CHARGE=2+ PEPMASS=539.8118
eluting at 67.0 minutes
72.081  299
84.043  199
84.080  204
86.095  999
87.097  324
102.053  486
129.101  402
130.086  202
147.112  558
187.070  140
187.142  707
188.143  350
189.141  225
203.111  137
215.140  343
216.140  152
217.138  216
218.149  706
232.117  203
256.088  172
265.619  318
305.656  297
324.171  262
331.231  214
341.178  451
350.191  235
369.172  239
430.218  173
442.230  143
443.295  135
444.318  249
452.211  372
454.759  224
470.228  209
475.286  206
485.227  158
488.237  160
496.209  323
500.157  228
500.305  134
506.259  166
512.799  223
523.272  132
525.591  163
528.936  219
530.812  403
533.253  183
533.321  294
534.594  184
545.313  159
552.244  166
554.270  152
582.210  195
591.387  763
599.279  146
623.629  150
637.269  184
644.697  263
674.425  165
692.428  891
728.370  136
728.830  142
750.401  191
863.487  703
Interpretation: EGSLTFLLAK
Chance of being right: 0.99
Modified residues: none
Monoisotopic mass: 1077.6070 Da
Mass error: +1.9 ppm
Intensity explained: 42%
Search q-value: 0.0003
Protein match: Aspartic proteinase (L484_022652, W9QXV4)
Residues whose order the peaks leave open: S3-L4
Identified fragments: 84.04 = immonium E-H2O | 84.08 = immonium K-NH3 | 86.10 = immonium L/I | 102.05 = a1+ | 129.10 = y1-H2O+ | 130.09 = y1-NH3+ | 147.11 = y1+ | 187.07 = b2+ | 218.15 = y2+ | 256.09 = b3-H2O+ | 331.23 = y3+ | 369.17 = b4-H2O+ | 444.32 = y4+ | 470.23 = b5-H2O+ | 475.29 = y9++ | 488.24 = b5+ | 530.81 = precursor-H2O++ | 591.39 = y5+ | 674.43 = y6-H2O+ | 692.43 = y6+

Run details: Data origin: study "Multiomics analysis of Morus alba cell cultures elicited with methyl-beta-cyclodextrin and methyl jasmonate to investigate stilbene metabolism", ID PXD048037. Biological source: Morus alba. Sample conditions: material: suspension culture cells; extract: total protein, phenol extraction, tryptic digest. Proteins were digested with trypsin. Tandem mass spectra were obtained on 6550 iFunnel Q-TOF LC/MS by means of CID fragmentation.